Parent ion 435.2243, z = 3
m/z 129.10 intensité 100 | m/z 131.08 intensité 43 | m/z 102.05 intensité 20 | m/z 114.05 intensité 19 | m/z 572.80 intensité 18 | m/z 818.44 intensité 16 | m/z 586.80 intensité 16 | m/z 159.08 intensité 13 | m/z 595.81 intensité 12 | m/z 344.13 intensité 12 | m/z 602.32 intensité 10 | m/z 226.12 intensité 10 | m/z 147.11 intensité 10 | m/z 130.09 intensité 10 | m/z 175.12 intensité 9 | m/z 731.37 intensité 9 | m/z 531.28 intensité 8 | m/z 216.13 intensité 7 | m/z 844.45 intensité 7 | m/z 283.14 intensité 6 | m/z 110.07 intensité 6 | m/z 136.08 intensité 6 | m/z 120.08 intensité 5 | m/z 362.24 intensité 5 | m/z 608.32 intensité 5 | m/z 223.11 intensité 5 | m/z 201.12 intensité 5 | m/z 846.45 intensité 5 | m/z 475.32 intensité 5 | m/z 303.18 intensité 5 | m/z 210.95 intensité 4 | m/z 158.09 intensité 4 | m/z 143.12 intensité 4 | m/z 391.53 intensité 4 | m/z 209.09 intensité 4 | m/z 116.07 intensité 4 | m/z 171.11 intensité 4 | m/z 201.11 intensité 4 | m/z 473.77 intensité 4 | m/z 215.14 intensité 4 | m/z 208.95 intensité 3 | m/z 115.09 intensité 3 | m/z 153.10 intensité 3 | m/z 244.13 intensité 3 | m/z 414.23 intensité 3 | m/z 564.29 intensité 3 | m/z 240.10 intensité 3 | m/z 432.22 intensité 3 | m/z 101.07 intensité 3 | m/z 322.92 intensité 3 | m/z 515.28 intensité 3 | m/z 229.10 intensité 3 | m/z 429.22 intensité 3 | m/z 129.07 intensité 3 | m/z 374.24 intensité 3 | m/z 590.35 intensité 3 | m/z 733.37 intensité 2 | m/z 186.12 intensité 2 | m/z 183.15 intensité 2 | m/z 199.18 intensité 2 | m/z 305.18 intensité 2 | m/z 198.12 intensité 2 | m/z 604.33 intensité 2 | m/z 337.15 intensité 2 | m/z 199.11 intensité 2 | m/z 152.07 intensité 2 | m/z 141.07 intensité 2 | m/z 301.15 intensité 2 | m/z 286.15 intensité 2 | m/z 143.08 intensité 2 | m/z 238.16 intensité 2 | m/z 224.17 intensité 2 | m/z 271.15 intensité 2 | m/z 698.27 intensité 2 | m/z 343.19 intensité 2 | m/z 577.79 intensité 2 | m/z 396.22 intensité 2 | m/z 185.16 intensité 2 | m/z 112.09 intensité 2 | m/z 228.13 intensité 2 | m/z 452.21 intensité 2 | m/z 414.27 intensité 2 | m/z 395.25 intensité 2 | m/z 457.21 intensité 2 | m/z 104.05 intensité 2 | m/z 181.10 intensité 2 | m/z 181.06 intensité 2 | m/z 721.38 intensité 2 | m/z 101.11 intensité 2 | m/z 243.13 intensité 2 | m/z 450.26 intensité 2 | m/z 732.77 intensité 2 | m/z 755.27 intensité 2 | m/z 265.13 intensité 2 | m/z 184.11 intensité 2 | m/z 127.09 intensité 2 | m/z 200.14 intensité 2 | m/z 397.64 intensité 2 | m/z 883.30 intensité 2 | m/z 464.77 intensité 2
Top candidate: (+42.01)-AEDKPMDISKK
Probability correct: 0.99
Monoisotopic mass: 1302.6490 Da | Matched intensity: 43% | Cleavages seen: 9 of 10 | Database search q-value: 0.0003 | Protein: ADP/ATP translocase (Bm6046, A0A0H5S8N9) | Species: Brugia malayi
Interpreted peaks: immonium K at 101.11; immonium E at 102.05; immonium M at 104.05; b1 at 114.05; y1-H2O at 129.10; y1-NH3 at 130.09; y1 at 147.11; y4^2+ at 238.16; int(PMD) at 344.13; y3 at 362.24; p-H2O^3+ at 429.22; int(PMDI) at 457.21; y8-H2O^2+ at 464.77; y8^2+ at 473.77; y4 at 475.32; y9^2+ at 531.28; y10-H2O^2+ at 586.80; y5 at 590.35; y10^2+ at 595.81; y6 at 721.38; y7 at 818.44

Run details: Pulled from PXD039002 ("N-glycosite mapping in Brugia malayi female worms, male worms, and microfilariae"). Organism: Brugia malayi. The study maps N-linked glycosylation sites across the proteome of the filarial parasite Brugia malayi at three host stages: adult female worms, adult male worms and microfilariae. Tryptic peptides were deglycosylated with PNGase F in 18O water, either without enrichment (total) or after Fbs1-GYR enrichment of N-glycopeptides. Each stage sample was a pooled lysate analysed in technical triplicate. Sample conditions: material: whole worms; time: adult male; treatment: PNGase F deglycosylation in 18O water; extract: total tryptic peptides (no enrichment). For digestion, trypsin was used. Instrument | Q Exactive.